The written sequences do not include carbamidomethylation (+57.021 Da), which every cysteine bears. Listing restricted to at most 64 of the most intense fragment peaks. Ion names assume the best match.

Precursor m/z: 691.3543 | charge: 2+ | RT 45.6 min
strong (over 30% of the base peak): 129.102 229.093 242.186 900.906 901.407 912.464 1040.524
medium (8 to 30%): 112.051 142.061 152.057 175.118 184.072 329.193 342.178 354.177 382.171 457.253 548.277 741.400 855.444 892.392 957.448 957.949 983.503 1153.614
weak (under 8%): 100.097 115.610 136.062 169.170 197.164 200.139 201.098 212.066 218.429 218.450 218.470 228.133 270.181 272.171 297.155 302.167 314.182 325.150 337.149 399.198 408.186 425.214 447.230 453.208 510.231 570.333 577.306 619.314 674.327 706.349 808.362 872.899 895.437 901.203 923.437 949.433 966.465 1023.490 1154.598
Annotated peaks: none
Assignment: no peptide assigned

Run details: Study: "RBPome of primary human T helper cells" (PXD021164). Organism: Homo sapiens. Experimental condition: material: induced regulatory CD4+ T cells; treatment: UV crosslinking; extract: oligo-dT RNA interactome capture eluate, RNase treated. Proteins were proteolysed with trypsin. The peptide ions were fragmented by HCD; the mass spectrometer was Q Exactive HF.